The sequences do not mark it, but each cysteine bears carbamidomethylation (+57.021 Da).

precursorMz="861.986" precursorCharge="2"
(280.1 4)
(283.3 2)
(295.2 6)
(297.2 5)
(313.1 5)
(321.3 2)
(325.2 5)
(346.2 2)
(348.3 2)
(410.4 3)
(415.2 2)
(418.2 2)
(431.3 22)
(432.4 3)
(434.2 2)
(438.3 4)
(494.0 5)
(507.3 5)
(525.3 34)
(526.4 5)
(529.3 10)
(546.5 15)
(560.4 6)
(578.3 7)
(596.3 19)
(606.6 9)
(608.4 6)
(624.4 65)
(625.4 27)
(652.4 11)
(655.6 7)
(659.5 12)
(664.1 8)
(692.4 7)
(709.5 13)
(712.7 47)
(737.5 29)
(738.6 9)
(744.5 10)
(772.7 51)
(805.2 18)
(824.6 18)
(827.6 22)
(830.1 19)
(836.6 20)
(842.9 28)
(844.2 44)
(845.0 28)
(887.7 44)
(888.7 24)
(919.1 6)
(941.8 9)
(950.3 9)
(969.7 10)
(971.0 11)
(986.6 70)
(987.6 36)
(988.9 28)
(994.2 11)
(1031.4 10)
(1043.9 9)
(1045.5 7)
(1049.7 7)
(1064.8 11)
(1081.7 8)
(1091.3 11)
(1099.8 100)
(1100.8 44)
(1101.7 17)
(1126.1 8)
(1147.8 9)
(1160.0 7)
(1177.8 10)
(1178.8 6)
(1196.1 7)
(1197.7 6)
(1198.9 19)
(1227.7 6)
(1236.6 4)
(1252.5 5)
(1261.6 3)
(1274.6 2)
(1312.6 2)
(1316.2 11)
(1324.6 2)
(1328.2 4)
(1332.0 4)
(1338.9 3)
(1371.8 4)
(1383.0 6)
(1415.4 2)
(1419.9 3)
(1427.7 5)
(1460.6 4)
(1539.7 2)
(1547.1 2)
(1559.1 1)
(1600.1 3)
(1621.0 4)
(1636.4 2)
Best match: (pyro)-QTSPQVIVDLLDVGKK (prob. 99%)
PTMs: cyclisation to pyroglutamate on the N-terminus | Calculated mass: 1721.9564 Da | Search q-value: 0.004 | Observed mass: 1721.957 Da | Order taken from the database: Q1-S3, V13-K16
Assigned peaks: y4 = 431.3, y4 iso1 = 432.4, y9 2+ = 494.0, b5-H2O = 507.3, b5 = 525.3, b5 iso1 = 526.4, y5 = 546.5, a6 = 596.3, b6 = 624.4, b6 iso1 = 625.4, y6 = 659.5, y12 2+ = 664.1, a7 = 709.5, y13 2+ = 712.7, b7 = 737.5, b7 iso1 = 738.6, y7 = 772.7, b8 = 836.6, y8 = 887.7, y8 iso1 = 888.7, y9-NH3 = 969.7, y9 = 986.6, y9 iso1 = 987.6, b10 = 1064.8, y10-H2O = 1081.7, y10 = 1099.8, y10 iso1 = 1100.8, b11 = 1177.8, b11 iso1 = 1178.8, y11 = 1198.9, b15-H2O = 1559.1

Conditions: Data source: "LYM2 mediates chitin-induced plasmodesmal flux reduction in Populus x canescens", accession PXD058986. Source organism: Populus tremula x Populus alba. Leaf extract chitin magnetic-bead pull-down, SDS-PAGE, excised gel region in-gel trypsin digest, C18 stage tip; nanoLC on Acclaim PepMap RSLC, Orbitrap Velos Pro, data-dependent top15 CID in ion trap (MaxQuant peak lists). Sample details: strain: INRA 717-1B4; material: leaf; extract: chitin bead affinity pull-down, SDS-PAGE gel slice in-gel tryptic digest. Cleavage enzyme: trypsin. The instrument was LTQ Orbitrap Velos. Expect fragment mass errors of up to 0.5 m/z.